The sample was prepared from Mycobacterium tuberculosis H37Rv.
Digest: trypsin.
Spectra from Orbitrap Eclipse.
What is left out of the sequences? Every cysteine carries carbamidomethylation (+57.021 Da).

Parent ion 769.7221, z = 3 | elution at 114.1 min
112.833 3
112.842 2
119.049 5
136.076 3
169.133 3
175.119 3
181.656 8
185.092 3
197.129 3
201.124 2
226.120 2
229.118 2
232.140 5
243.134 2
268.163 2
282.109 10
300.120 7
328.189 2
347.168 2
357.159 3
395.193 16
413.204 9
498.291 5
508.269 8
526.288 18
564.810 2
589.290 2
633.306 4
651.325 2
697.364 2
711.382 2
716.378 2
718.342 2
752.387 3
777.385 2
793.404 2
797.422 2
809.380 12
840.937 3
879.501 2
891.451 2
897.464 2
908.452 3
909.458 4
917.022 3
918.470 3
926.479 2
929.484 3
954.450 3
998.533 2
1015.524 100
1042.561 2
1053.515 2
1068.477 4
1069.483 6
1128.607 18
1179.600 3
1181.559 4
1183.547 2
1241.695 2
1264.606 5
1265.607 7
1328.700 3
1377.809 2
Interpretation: LDVLSSLESVPVCVGYEIDGR
Confidence: fairly confident
Runners-up: none close
Theoretical neutral mass: 2306.1464 Da
Error: -0.8 ppm
Intensity explained: 17%
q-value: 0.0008
From protein: Adenylosuccinate synthetase (purA, P9WHN3)
Residues: 332-352
Peak identities:
imm Y: 136.076
y1: 175.119
a2: 201.124
b2: 229.118
y2: 232.140
b3: 328.189
y3: 347.168
y5: 589.290
y7: 809.380
y8: 908.452
y8 isotope: 909.458
b9-H2O: 926.479
y9: 1068.477
y11: 1264.606
y11 isotope: 1265.607